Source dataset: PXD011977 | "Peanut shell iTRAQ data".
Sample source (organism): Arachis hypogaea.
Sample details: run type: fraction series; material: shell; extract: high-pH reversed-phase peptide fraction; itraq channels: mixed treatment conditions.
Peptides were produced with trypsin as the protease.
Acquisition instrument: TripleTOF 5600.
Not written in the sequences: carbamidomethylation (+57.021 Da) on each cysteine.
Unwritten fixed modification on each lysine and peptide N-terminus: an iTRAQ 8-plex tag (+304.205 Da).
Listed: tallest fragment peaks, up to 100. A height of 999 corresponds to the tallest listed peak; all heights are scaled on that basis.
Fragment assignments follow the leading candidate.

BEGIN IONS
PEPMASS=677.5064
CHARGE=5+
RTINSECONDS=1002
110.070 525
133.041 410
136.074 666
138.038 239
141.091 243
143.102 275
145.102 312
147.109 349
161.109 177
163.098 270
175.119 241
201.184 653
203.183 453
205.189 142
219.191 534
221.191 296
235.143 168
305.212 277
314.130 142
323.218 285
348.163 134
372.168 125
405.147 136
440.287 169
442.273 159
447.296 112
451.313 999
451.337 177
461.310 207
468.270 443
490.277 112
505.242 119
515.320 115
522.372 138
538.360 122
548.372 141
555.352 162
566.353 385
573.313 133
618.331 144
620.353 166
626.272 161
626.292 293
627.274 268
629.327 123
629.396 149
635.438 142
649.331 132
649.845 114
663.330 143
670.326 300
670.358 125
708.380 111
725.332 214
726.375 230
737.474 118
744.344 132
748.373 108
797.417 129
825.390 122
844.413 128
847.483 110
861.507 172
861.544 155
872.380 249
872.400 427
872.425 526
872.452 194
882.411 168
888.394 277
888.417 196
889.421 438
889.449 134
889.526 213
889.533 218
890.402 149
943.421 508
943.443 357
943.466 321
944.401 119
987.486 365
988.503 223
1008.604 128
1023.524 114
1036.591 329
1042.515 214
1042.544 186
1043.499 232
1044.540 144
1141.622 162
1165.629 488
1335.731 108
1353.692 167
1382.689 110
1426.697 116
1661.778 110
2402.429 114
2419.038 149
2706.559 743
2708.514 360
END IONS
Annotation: 110.070 (Imm-H), 136.074 (Imm-Y), 305.212 (cleaved tag), 451.313 (y1), 461.310 (b1), 505.242 (internal PPYF), 515.320 (b2-NH3), 566.353 (y2), 629.396 (b3), 663.330 (b8^2), 726.375 (y3), 797.417 (y4), 889.526 (b5), 890.402 (y13-H2O^2), 1036.591 (b6), 1165.629 (b7), 1426.697 (b9), 2419.038 (b17)
Candidates:
- RAPPYFECTCGDTFDHCPAACN[Deamidated]K (prob. 0.99)
Modifications: deamidation on N22
Chemical formula: C130[13C]14H215N39[15N]2O45S4
Monoisotopic mass: 3382.5089 Da
Precursor mass error: -3.9 ppm
Share of listed intensity explained: 23%
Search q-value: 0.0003
Protein match: Bowman-Birk type proteinase inhibitor B-II (P01067)
Location: 14-36
Species: Arachis hypogaea
Observed mass: 3382.496 Da
Order not shown by the fragments: A2-P3, P4-Y5, C10-C17, P18-A19